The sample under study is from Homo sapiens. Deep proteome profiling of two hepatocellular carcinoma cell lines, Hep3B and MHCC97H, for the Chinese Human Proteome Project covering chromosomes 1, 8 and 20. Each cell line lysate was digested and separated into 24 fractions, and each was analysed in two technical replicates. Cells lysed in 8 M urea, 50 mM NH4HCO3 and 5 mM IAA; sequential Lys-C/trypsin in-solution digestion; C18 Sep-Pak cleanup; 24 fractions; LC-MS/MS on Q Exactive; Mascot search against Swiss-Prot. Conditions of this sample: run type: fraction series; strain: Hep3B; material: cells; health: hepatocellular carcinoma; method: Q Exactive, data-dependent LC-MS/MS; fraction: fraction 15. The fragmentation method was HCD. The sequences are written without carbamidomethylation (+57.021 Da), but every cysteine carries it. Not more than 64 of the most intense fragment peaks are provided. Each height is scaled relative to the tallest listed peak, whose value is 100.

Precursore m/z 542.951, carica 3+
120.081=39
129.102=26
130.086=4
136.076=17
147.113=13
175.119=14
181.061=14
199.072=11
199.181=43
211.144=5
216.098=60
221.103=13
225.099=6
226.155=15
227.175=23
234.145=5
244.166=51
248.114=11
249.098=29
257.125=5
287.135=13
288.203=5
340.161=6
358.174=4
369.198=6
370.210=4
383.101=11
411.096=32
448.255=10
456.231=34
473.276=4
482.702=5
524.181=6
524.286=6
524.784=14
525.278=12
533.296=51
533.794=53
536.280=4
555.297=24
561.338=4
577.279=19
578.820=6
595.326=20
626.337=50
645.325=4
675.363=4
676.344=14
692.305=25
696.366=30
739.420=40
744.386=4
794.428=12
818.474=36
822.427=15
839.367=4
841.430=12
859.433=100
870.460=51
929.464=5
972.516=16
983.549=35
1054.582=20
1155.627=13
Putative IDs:
1. SQAGQTALMLAVSHGR (secure)
Modifications: none | Theoretical neutral mass: 1625.8308 Da | Share of listed intensity explained: 31% | Bond coverage: 12 of 15 | Observed mass: 1625.831 Da | Residues whose order the peaks leave open: S1-Q2, G4-Q5, H14-G15
Fragment assignments:
mz,ion
175.119,y1+
199.072,b2-NH3+
216.098,b2+
257.125,internal QAG
287.135,b3+
358.174,internal AGQT
369.198,y3+
370.210,y7++
456.231,y4+
555.297,y5+
626.337,y6+
739.420,y7+
870.460,y8+
983.549,y9+
1054.582,y10+
1155.627,y11+